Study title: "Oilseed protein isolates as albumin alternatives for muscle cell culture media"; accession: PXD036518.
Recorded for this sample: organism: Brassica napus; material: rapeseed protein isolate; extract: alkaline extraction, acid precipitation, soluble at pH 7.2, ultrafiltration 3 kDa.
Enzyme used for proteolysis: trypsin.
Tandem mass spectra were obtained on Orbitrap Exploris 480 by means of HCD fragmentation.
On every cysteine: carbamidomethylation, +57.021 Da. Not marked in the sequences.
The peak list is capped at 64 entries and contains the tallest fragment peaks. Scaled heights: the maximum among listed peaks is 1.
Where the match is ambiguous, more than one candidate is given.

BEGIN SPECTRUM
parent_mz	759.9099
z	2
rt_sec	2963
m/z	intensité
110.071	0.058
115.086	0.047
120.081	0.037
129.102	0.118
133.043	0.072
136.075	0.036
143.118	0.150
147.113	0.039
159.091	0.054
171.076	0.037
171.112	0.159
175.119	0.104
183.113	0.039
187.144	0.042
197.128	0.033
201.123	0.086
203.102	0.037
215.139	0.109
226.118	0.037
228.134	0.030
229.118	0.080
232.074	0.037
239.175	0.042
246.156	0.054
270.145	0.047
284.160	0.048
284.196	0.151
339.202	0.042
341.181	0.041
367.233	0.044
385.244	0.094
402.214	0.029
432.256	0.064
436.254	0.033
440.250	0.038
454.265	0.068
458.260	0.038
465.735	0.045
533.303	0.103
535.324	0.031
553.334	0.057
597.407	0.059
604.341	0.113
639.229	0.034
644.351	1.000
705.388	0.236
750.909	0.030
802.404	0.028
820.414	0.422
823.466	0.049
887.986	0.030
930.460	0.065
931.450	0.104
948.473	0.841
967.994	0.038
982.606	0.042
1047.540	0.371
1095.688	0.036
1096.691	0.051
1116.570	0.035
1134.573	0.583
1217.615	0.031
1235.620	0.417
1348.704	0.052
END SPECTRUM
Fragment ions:
* 175.12 = y1
* 246.16 = y2
* 432.26 = y4
* 533.30 = y5
* 604.34 = y6
* 705.39 = y7
* 820.41 = y8
* 948.47 = y9
* 1047.54 = y10
* 1134.57 = y11
* 1235.62 = y12
* 1348.70 = y13
* 171.11 = b2
* 284.20 = b3
* 385.24 = b4
* 802.40 = y8-18
* 930.46 = y9-18
* 931.45 = y9-17
* 465.74 = y9-18^2
* 1116.57 = y11-18
* 1217.62 = y12-18
* 367.23 = b4-18
* 454.27 = b5-18
* 553.33 = b6-18
* 143.12 = a2
* 750.91 = precursor-18^2
* 187.14 = internal LT-28
* 197.13 = internal LT-18
* 215.14 = internal LT
* 228.13 = internal VQ
First choice: GLLTSVQDTATSVAR [very strong, 99%]
PTMs: none
Formula: C63H111N19O24
Calculated mass: 1517.8049 Da
Cleavages seen: 12 of 14
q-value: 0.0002
Neutral mass: 1517.805 Da
Residues the ladder does not order: G1-L2, S12-V13